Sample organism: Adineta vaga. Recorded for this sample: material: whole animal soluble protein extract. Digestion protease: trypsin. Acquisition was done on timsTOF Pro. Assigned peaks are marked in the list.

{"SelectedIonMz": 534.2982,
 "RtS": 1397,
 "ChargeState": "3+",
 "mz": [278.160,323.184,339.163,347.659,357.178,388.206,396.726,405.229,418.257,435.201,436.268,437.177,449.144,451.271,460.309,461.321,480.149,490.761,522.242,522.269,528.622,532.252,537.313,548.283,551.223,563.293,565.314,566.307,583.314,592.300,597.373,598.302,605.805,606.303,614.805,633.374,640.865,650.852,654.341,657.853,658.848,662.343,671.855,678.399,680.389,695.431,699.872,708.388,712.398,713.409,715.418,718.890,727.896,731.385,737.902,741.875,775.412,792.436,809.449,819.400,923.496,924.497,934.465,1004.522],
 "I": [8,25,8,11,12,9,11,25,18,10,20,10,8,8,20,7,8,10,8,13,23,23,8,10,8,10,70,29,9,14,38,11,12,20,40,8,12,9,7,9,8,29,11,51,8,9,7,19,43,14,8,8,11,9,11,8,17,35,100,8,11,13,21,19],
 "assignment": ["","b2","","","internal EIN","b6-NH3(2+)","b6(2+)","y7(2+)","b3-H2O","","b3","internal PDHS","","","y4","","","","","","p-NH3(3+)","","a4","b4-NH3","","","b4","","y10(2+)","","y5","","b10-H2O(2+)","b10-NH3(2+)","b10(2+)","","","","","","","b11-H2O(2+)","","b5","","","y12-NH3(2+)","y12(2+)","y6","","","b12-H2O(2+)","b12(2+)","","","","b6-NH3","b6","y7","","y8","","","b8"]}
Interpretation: K(+57.02)HLEINPDHSIIK (confidence 0.70); alternatively (+57.02)-KHLEINPDHSIIK (confidence 0.15); alternatively another sequence or form (confidence 0.15)